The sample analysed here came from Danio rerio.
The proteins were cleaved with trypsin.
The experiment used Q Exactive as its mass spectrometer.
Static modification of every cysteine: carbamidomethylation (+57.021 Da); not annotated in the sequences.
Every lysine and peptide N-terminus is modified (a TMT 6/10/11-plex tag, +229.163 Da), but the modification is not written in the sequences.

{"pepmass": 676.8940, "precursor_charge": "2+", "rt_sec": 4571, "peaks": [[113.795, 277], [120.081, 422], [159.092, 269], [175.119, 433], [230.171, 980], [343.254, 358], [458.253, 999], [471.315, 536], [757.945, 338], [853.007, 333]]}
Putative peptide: IQIPVDWPR
P(correct): 98%
Modified residues: only the fixed ones
Formula: C61[13C]4H102N15[15N]O15
Calculated monoisotopic mass: 1351.7815 Da
Error: -6.0 ppm
Share of listed intensity explained: 72%
Bond coverage: 4 of 8
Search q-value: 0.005
Protein match: Plastin-1 isoform X1 (pls1, A0AC58GG63)
Protein positions: 469-477
Organism: Danio rerio
Stretches of unproven order: I3-D6, W7-P8
Identified fragments:
159.092  W immonium
175.119  y1
230.171  whole tag
343.254  b1
458.253  y3
471.315  b2